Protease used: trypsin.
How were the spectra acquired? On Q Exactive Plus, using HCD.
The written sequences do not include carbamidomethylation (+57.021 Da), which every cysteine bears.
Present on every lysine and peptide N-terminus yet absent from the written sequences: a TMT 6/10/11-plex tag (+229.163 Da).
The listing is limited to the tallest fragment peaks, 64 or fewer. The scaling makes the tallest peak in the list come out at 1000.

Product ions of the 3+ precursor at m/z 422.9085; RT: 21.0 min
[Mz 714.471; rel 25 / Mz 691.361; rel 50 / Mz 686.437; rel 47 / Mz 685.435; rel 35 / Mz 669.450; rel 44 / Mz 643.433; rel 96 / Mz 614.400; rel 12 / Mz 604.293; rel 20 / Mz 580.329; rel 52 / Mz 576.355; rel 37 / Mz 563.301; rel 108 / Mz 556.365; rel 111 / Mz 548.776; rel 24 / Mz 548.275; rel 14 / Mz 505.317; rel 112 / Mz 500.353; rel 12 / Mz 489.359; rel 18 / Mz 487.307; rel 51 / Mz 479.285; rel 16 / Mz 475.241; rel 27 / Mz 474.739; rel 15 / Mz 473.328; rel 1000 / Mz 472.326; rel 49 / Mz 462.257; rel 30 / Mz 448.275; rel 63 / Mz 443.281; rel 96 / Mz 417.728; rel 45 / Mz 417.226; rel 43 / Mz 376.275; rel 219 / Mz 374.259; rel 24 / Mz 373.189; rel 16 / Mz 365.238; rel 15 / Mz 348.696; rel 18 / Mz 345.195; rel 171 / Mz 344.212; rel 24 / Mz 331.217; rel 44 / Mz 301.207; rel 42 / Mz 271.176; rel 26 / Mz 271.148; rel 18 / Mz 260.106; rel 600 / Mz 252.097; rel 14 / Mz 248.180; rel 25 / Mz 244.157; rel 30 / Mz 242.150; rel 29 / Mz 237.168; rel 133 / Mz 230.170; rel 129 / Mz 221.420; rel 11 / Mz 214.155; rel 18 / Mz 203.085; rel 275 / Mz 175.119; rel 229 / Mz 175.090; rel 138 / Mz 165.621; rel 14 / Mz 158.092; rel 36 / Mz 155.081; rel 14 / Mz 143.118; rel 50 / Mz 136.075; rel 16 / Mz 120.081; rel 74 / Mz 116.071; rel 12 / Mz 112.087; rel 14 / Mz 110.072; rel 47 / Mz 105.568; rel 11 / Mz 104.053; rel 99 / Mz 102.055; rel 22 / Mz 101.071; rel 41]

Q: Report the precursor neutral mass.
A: 1265.704 Da = 3 × (m/z − 1.00728).

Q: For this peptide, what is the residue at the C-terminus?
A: Lysine (K)

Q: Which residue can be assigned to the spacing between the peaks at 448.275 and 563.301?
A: The distance between the peaks is 115.026, which fits the residue mass of aspartate (D), 115.027.

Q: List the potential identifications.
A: AFDQAEK
Confidence in the match: high, 99%
Lower-ranked matches: n/a

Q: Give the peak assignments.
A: 376.275 [y_1+], 230.170 [whole tag], 505.317 [y_2+], 563.301 [b_3+], 120.081 [imm F], 448.275 [b_2+], 487.307 [y_2-H2O+], 691.361 [b_4+], 301.207 [b_1+], 101.071 [imm Q], 576.355 [y_3+], 244.157 [y_2-H2O++], 475.241 [y_6-NH3++], 102.055 [imm E]

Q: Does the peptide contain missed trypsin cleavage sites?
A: No site was missed.

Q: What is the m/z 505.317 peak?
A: m/z 505.317 represents y_2+, namely the last 2 residues (EK), charge 1+.

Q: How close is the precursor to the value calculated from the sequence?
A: The mass error is +1.2 ppm, as the calculated m/z is 422.9080.

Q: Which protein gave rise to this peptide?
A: 2-oxoacid:acceptor oxidoreductase subunit alpha (E8L03_01995, A0ABX6NB06), residues 340 to 346; it is shared, with other genes numbering 1.